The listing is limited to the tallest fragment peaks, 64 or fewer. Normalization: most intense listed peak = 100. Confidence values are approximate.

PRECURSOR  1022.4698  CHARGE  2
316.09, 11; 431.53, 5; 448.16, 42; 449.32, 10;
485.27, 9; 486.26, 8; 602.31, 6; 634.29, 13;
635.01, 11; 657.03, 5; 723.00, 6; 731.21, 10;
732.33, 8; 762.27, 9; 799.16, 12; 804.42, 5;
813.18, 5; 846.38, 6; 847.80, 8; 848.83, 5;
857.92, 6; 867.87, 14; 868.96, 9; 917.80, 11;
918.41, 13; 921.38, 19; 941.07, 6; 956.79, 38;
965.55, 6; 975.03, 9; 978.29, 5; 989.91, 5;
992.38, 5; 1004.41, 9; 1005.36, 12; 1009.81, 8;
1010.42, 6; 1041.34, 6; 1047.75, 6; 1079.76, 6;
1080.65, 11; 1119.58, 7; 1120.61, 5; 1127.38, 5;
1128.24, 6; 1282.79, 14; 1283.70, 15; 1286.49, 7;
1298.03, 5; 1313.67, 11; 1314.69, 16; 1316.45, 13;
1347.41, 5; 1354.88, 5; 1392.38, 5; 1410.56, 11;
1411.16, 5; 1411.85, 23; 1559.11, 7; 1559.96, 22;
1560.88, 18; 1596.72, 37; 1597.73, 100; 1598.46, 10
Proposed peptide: (+229.16)-DSGIEWSDYQWPFAN (very strong)
Formula: C92[13C]4H127N20[15N]O29
Calculated mass: 2042.9213 Da
Intensity explained: 25%
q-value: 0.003
From protein: Secretory carrier membrane protein (PAPYR_207, A0ABQ8UYY1)
Protein's organism: Paratrimastix pyriformis
Measured neutral mass: 2042.925 Da
Specificity: one end was not made by the enzyme
Interpreted peaks:
y4	448.16
y4 isotope	449.32
b4	602.31
y5	634.29
b5	731.21
y6	762.27
b7	1004.41
b8	1119.58
b8 isotope	1120.61
y9	1127.38
b9	1282.79
y10	1313.67
b10	1410.56
b11	1596.72

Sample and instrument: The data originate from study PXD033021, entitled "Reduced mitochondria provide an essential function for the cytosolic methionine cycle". Biological source: Paratrimastix pyriformis. Experimental condition: material: cells; tmt channels: differential centrifugation subcellular fractions (LOPIT). The digesting enzyme was trypsin. Instrument = Orbitrap Fusion; fragmentation = CID. Expect fragment mass errors of up to 0.5 m/z.